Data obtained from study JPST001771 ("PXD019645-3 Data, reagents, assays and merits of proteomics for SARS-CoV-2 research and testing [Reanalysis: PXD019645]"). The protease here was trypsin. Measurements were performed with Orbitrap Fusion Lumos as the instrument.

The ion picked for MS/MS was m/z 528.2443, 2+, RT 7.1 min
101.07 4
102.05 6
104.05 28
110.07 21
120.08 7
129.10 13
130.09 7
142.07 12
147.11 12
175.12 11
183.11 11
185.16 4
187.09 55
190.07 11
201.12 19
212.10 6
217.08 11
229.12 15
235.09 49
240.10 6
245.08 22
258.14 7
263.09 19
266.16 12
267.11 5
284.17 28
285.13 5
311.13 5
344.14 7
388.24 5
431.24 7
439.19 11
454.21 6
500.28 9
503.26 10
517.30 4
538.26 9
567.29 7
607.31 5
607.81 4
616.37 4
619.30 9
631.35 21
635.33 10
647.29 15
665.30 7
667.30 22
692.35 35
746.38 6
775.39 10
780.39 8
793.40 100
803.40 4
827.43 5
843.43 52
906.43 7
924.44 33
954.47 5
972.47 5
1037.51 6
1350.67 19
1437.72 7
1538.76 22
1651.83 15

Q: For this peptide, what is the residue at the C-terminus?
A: K = lysine.

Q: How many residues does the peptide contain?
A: A total of 9 residues.

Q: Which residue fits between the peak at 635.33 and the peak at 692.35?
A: For a gap of 57.02, the match is glycine (G), with residue mass 57.02.

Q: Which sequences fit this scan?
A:
#1 MMTGGFFHK: high

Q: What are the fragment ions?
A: y(1) +K (147.11), y(2) +H (284.17), y(3) +F (431.24), y(5) +GF (635.33), y(6) +G (692.35), y(7) +T (793.40), y(8) +M (924.44), b(2) +MM (263.09), y(1)-H2O (129.10), y(1)-NH3 (130.09), y(2)-H2O (266.16), y(7)-H2O (775.39), y(8)-H2O (906.43), y(8)-NH3²⁺ (454.21), b(2)-H2O (245.08), a(2) (235.09), internal FH (285.13), imm(M) (104.05), imm(H) (110.07), imm(F) (120.08)
Likely interfering peptide: LDEVITSHGAIEPDKDNVR/4 at m/z 527.77, with y(1) (175.12), b(2) (229.12), y(4) (503.26), y(5) (631.35), y(6) (746.38), y(7) (843.43), y(8) (972.47), y(12) (1350.67), y(14) (1538.76), y(15) (1651.83)